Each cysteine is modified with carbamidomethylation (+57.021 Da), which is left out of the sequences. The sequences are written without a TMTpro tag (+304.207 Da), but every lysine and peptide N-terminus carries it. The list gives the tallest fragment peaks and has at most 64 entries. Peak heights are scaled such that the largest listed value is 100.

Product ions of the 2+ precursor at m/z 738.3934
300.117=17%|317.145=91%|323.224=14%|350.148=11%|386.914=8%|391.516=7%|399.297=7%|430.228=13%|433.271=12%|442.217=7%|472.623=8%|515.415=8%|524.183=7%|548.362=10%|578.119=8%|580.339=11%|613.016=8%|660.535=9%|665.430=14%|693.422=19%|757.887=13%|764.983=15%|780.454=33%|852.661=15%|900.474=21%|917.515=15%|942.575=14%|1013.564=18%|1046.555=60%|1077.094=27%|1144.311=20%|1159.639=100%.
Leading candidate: QFISHELPNS
Match confidence: 99%
Also possible: nothing close
Modifications: only the fixed ones | Formula: C60[13C]7H103N15[15N]2O20 | Calculated mass: 1474.7741 Da | Share of listed intensity explained: 60% | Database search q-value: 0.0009 | Protein: Alpha/beta hydrolase domain-containing protein 17C (ABHD17C, Q6PCB6) | Precursor neutral mass: 1474.772 Da
Labelled peaks:
1159.639 → b7
317.145 → y3
1046.555 → b6
780.454 → b4
693.422 → b3
300.117 → y3-NH3
917.515 → b5
665.430 → a3
430.228 → y4
433.271 → b1
580.339 → b2

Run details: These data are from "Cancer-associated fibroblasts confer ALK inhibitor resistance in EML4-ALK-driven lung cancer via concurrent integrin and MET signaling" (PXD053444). The sample comes from Homo sapiens. Urea lysis, reduction/alkylation, Lys-C digestion, TMTpro 16-plex labelling, pooling, high-pH reversed-phase fractionation into 24 concatenated fractions; nanoLC C18 120-min gradient, Q Exactive HF-X, top-20 DDA. Experimental condition: run type: fraction series; extract: whole proteome (no phospho-enrichment); tmt channels: vehicle (DMSO) or ALK inhibitor (AL1), monoculture or coculture with fibroblasts, 4 replicates each; fraction: 12.